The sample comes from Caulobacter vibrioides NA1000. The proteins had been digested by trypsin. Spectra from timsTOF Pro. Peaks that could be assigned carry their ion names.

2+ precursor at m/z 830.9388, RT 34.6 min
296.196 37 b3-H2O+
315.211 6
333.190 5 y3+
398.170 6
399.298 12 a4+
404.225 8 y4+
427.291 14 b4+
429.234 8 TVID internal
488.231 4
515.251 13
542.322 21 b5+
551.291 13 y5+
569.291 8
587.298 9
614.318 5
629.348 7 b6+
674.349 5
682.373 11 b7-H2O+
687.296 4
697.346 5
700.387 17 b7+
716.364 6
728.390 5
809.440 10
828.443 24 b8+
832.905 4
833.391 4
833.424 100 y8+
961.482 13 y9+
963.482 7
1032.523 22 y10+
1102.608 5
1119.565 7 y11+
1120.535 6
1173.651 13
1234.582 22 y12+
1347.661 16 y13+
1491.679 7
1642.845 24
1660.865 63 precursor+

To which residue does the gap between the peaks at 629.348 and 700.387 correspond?
Observed difference: 71.039. Matching residue: alanine (A). Residue mass: 71.037.

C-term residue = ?
Arginine, symbol R.

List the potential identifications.
1. ITVIDSAQPNAFATGR (firm)

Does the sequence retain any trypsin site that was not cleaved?
No.

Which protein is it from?
Protease HtpX homolog (htpX, B8H051), residues 91 to 106.